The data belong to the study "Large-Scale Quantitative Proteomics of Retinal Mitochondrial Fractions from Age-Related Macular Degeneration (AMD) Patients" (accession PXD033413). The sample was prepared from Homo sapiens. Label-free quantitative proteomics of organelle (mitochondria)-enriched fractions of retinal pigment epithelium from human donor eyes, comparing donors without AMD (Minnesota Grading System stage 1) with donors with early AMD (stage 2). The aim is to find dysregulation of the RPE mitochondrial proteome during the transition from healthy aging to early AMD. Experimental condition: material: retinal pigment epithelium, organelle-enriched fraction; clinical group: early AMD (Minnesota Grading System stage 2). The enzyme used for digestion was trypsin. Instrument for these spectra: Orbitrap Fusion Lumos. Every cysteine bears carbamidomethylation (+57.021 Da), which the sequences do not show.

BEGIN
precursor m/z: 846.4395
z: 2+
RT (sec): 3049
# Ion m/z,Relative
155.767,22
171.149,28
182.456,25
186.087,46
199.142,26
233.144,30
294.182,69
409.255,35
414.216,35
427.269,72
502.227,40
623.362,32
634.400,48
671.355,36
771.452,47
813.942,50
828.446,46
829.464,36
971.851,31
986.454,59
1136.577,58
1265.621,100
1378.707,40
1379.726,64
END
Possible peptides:
1) GQKLEDSYHLQVFK (very high, 99%)
Modified residues: none
Share of listed intensity explained: 51%
Bonds covered: 7 of 13
Taxon: Homo sapiens
Neutral mass: 1690.864 Da
Stretches of unproven order: G1-Q2, D6-Y8, L10-V12, F13-K14
Annotation: 186.087 = b2; 294.182 = y2; 409.255 = b4-18; 414.216 = int(YHL); 427.269 = b4; 634.400 = y5; 771.452 = y6; 1136.577 = y9; 1265.621 = y10; 1378.707 = y11